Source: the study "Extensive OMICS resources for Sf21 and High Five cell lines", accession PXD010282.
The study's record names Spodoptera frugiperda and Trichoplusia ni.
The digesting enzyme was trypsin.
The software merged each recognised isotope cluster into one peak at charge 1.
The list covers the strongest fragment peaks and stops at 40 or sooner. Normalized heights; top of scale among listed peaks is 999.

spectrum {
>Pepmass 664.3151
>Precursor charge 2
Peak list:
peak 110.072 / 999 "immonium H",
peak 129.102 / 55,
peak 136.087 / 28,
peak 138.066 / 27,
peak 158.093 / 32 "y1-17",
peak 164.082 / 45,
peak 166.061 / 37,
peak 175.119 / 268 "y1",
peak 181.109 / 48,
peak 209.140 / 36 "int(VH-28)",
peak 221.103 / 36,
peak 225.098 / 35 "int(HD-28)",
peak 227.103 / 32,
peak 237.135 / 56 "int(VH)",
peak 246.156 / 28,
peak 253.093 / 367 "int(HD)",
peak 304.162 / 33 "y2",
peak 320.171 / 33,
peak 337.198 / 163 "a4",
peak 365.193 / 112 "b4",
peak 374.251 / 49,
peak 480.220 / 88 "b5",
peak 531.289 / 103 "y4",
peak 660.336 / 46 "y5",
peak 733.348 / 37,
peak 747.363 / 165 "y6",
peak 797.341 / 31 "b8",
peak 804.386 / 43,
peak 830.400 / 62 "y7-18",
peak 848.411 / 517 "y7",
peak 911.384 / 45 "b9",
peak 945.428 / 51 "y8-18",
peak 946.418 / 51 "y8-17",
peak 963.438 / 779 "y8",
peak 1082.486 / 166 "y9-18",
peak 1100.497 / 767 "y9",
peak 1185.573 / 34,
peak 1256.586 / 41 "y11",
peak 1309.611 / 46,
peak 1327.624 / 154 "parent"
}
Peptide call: AGVHDTSENIER
Probability: 0.85
Competing matches: AGVHDTSENLER 0.15
The sequence fits with Ile and with Leu.
Theoretical neutral mass: 1326.6164 Da
Precursor error: -0.6 ppm
Matched intensity: 90%
Bonds covered: 10 of 11
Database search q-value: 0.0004
Order taken from the database: G2-V3